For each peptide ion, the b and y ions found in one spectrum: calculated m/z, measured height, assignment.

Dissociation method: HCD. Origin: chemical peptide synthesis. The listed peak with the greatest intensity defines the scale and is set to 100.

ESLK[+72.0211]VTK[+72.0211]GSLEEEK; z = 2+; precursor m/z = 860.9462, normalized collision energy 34
(147.113,17) "y(1)"
(217.082,15) "b(2)"
(276.155,11) "y(2)"
(330.166,9) "b(3)"
(405.198,8) "y(3)"
(494.271,7) "b(8)²⁺"
(530.282,15) "b(4)"
(534.241,13) "y(4)"
(647.325,12) "y(5)"
(734.357,11) "y(6)"
(791.378,63) "y(7)"
(991.494,25) "y(8)"
(1092.542,100) "y(9)"
(1191.610,71) "y(10)"
(1391.726,23) "y(11)"

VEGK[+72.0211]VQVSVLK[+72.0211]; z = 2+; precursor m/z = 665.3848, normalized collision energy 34
(229.118,45) "b(2)"
(286.140,40) "b(3)"
(486.256,30) "b(4)"
(522.819,3) "y(8)²⁺"
(585.324,7) "b(5)"
(745.445,97) "y(6)"
(844.514,100) "y(7)"
(1044.630,8) "y(8)"
(1101.651,37) "y(9)"

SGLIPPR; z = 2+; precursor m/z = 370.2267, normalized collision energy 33
(145.061,6) "b(2)"
(175.119,82) "y(1)"
(241.658,1) "y(4)²⁺"
(258.145,25) "b(3)"
(272.172,16) "y(2)"
(369.224,100) "y(3)"
(482.309,35) "y(4)"
(595.393,5) "y(5)"
(652.414,4) "y(6)"

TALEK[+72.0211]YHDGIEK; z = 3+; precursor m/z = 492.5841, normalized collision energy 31
(147.113,72) "y(1)"
(173.092,99) "b(2)"
(276.155,21) "y(2)"
(286.176,6) "b(3)"
(349.677,10) "y(6)²⁺"
(389.239,5) "y(3)"
(389.703,3) "b(6)²⁺"
(431.209,13) "y(7)²⁺"
(446.261,22) "y(4)"
(531.267,67) "y(8)²⁺"
(561.288,15) "y(5)"
(595.788,48) "y(9)²⁺"
(615.335,6) "b(5)"
(652.330,100) "y(10)²⁺"
(687.849,29) "y(11)²⁺"
(698.347,54) "y(6)"
(861.410,49) "y(7)"
(1030.484,1) "b(8)"
(1061.526,27) "y(8)"
(1087.505,1) "b(9)"
(1190.569,7) "y(9)"

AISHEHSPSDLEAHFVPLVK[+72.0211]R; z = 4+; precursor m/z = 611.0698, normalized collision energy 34
(175.119,7) "y(1)"
(185.128,8) "b(2)"
(272.160,1) "b(3)"
(287.140,1) "b(8)³⁺"
(316.151,1) "b(9)³⁺"
(338.164,4) "b(6)²⁺"
(342.724,11) "y(5)²⁺"
(375.235,3) "y(2)"
(381.680,5) "b(7)²⁺"
(392.258,1) "y(6)²⁺"
(409.219,2) "b(4)"
(423.243,1) "y(10)³⁺"
(430.206,1) "b(8)²⁺"
(473.723,1) "b(9)²⁺"
(474.303,7) "y(3)"
(504.567,7) "b(14)³⁺"
(531.236,9) "b(10)²⁺"
(534.322,3) "y(8)²⁺"
(538.262,5) "b(5)"
(553.590,1) "b(15)³⁺"
(560.642,2) "y(14)³⁺"
(569.840,2) "y(9)²⁺"
(586.613,1) "b(16)³⁺"
(587.388,7) "y(4)"
(587.778,4) "b(11)²⁺"
(634.362,1) "y(10)²⁺"
(652.299,11) "b(12)²⁺"
(675.321,6) "b(6)"
(684.440,100) "y(5)"
(687.818,11) "b(13)²⁺"
(690.904,3) "y(11)²⁺"
(724.039,1) "y(18)³⁺"
(748.417,2) "y(12)²⁺"
(753.050,6) "y(19)³⁺"
(756.347,5) "b(14)²⁺"
(762.353,7) "b(7)"
(783.509,22) "y(6)"
(790.745,1) "y(20)³⁺"
(791.933,5) "y(13)²⁺"
(829.882,2) "b(15)²⁺"
(840.459,10) "y(14)²⁺"
(879.416,1) "b(16)²⁺"
(883.975,3) "y(15)²⁺"
(930.577,22) "y(7)"
(946.438,1) "b(9)"
(952.505,3) "y(16)²⁺"
(1017.026,1) "y(17)²⁺"
(1061.465,2) "b(10)"
(1067.636,6) "y(8)"
(1138.673,4) "y(9)"
(1174.549,1) "b(11)"
(1267.716,2) "y(10)"
(1303.591,2) "b(12)"
(1374.628,6) "b(13)"
(1380.800,1) "y(11)"
(1679.911,1) "y(14)"

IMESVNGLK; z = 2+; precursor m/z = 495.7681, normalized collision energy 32
(147.113,23) "y(1)"
(245.132,25) "b(2)"
(260.197,5) "y(2)"
(317.218,10) "y(3)"
(431.261,19) "y(4)"
(439.226,4) "y(8)²⁺"
(461.206,6) "b(4)"
(530.330,8) "y(5)"
(617.362,45) "y(6)"
(731.339,1) "b(7)"
(746.404,100) "y(7)"
(844.423,1) "b(8)"
(877.445,75) "y(8)"

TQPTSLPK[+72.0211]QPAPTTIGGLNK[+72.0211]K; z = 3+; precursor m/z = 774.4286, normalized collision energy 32
(147.113,19) "y(1)"
(230.114,91) "b(2)"
(327.166,5) "b(3)"
(347.229,10) "y(2)"
(463.253,16) "b(8)²⁺"
(527.282,6) "b(9)²⁺"
(550.819,47) "y(10)²⁺"
(575.809,3) "b(10)²⁺"
(586.338,9) "y(11)²⁺"
(611.327,18) "b(11)²⁺"
(628.330,47) "b(6)"
(631.377,14) "y(5)"
(634.864,15) "y(12)²⁺"
(688.399,46) "y(6)"
(710.378,1) "b(13)²⁺"
(725.383,16) "b(7)"
(801.483,13) "y(7)"
(847.478,5) "y(15)²⁺"
(902.531,23) "y(8)"
(925.499,8) "b(8)"
(1003.578,6) "y(9)"
(1046.586,7) "y(19)²⁺"
(1053.557,7) "b(9)"
(1100.631,100) "y(10)"
(1171.668,4) "y(11)"
(1221.647,1) "b(11)"
(1268.721,49) "y(12)"
(1396.779,2) "y(13)"
(1693.948,7) "y(15)"

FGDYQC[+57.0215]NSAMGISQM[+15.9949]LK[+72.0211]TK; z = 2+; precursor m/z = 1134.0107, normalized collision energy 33
(147.113,29) "y(1)"
(248.160,38) "y(2)"
(320.124,100) "b(3)"
(448.277,48) "y(3)"
(561.361,43) "y(4)"
(708.396,21) "y(5)"
(923.487,99) "y(7)"
(1093.592,44) "y(9)"
(1224.633,44) "y(10)"

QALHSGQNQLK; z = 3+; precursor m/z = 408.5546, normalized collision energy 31
(147.113,100) "y(1)"
(200.103,3) "b(2)"
(225.627,7) "b(4)²⁺"
(260.197,31) "y(2)"
(313.187,1) "b(3)"
(315.682,1) "y(5)²⁺"
(344.193,6) "y(6)²⁺"
(388.255,8) "y(3)"
(418.704,25) "b(8)²⁺"
(450.246,7) "b(4)"
(456.238,54) "y(8)²⁺"
(482.733,7) "b(9)²⁺"
(502.298,45) "y(4)"
(512.780,10) "y(9)²⁺"
(539.275,5) "b(10)²⁺"
(548.299,5) "y(10)²⁺"
(594.299,44) "b(6)"
(630.357,9) "y(5)"
(687.378,31) "y(6)"
(722.358,3) "b(7)"
(774.410,44) "y(7)"
(836.401,7) "b(8)"
(911.469,6) "y(8)"

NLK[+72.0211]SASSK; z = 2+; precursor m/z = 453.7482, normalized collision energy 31
(147.113,18) "y(1)"
(228.134,19) "b(2)"
(234.145,11) "y(2)"
(258.145,2) "b(4)²⁺"
(321.177,14) "y(3)"
(340.185,7) "y(6)²⁺"
(392.214,14) "y(4)"
(396.727,16) "y(7)²⁺"
(428.250,22) "b(3)"
(479.246,72) "y(5)"
(586.320,1) "b(5)"
(673.352,2) "b(6)"
(679.362,100) "y(6)"
(792.446,7) "y(7)"

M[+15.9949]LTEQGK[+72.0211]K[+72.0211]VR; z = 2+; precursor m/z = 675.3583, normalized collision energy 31
(175.119,47) "y(1)"
(261.127,94) "b(2)"
(274.187,26) "y(2)"
(362.174,30) "b(3)"
(430.253,4) "y(6)²⁺"
(474.303,29) "y(3)"
(491.217,5) "b(4)"
(494.775,3) "y(7)²⁺"
(545.299,7) "y(8)²⁺"
(601.841,2) "y(9)²⁺"
(619.276,3) "b(5)"
(674.420,33) "y(4)"
(731.441,83) "y(5)"
(859.500,58) "y(6)"
(988.542,71) "y(7)"
(1076.529,1) "b(8)"
(1089.590,100) "y(8)"
(1202.674,9) "y(9)"